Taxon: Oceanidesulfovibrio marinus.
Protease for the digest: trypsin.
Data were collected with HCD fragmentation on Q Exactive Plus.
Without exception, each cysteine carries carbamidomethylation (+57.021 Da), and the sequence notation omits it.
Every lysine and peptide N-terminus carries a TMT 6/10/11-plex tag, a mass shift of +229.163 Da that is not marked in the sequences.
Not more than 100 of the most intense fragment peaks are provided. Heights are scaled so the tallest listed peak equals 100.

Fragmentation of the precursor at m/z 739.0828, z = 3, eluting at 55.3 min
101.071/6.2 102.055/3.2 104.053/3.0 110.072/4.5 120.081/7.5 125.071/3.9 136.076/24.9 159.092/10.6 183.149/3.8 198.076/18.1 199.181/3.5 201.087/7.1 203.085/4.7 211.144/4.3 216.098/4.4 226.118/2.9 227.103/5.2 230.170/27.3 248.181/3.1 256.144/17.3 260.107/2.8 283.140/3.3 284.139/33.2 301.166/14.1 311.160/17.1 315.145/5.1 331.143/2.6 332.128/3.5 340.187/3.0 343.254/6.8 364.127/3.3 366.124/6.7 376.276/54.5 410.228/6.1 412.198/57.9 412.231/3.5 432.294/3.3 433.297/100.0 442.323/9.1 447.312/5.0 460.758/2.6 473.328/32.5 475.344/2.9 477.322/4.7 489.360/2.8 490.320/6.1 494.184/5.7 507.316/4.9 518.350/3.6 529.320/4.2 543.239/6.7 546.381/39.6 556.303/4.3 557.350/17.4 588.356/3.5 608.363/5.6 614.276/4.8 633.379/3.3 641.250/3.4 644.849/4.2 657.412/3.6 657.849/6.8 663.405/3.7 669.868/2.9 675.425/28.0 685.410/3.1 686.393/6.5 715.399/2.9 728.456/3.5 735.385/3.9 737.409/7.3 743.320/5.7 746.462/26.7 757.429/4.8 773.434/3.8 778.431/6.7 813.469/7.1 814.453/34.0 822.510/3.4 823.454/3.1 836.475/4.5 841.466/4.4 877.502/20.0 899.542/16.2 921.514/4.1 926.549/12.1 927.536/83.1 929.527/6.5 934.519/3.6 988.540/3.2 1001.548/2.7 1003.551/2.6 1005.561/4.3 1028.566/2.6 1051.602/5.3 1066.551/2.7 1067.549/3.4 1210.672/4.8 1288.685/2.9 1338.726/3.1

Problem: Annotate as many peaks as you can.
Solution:
- Imm-Q, 101.07
- Imm-E, 102.06
- Imm-M, 104.05
- Imm-W, 159.09
- IP-CO internal, 183.15
- EA internal, 201.09
- MA internal, 203.09
- IP internal, 211.14
- intact tag, 230.17
- PW-CO internal, 256.14
- QM internal, 260.11
- PW internal, 284.14
- WQ internal, 315.15
- QMA internal, 331.14
- MAE internal, 332.13
- b1, 343.25
- y1, 376.28
- PWQ internal, 412.20
- y2, 433.30
- b2, 442.32
- PWQM internal, 543.24
- y3, 546.38
- b3, 557.35
- PWQMA internal, 614.28
- y9++, 644.85
- y4-H2O, 657.41
- y4, 675.43
- b4, 686.39
- y5-H2O, 728.46
- PWQMAE internal, 743.32
- y5, 746.46
- b5, 757.43
- b6, 814.45
- y6, 877.50
- a7, 899.54
- b7, 927.54
- y7-NH3, 988.54
- y7, 1005.56
- b9, 1210.67
- y9, 1288.69
- b10, 1338.73

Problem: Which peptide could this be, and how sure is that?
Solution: IVN[+0.9840]EAGIPWQMAELGK
Probability: 99%

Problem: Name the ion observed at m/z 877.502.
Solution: m/z: 877.502 | Ion: y6 | Description: the last 6 residues (MAELGK), charge 1+

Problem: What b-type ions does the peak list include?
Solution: b1, b2, b3, b4, b5, b6, b7, b9 and b10.

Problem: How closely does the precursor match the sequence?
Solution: Since the calculated m/z is 739.0781, the error works out to +6.4 ppm.